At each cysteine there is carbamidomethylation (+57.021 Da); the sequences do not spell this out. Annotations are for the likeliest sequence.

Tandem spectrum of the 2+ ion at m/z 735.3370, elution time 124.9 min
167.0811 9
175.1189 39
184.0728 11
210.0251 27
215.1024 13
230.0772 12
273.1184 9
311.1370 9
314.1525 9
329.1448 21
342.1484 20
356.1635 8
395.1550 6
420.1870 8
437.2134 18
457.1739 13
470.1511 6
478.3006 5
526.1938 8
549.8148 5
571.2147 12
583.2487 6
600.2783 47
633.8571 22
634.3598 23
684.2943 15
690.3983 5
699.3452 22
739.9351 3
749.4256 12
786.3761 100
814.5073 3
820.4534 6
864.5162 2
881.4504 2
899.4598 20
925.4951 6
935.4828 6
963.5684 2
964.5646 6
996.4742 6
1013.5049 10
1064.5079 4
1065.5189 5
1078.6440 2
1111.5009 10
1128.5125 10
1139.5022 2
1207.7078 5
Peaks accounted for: 175.1189 -> y1 +R, 437.2134 -> y3 +FD, 600.2783 -> y4 +Y, 699.3452 -> y5 +V, 786.3761 -> y6 +S, 899.4598 -> y7 +I, 1013.5049 -> y8 +N, 342.1484 -> b3 +[Gln->pyro-Glu]-QMV, 457.1739 -> b4 +D, 571.2147 -> b5 +N, 684.2943 -> b6 +I, 273.1184 -> y2-NH3, 420.1870 -> y3-NH3, 583.2487 -> y4-NH3, 881.4504 -> y7-H2O, 996.4742 -> y8-NH3, 1111.5009 -> y9-NH3, 314.1525 -> a3, 215.1024 -> internal VD, 230.0772 -> internal DN, 311.1370 -> internal YF, 329.1448 -> internal VDN
Best candidate: [Gln->pyro-Glu]-QMVDNISVYFDR
P(correct): 0.99
Competing matches: none in contention
Calculated mass: 1468.6657 Da | Intensity explained: 67% | Backbone bonds with an ion: 8 of 11 | Taxon: Salmo salar | Order not fixed by the main ion series: Q1-V3, F10-D11

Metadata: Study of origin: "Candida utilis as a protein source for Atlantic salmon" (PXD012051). Taxon: Salmo salar. Peptides were generated by digestion with trypsin. Instrument for these spectra: Q Exactive.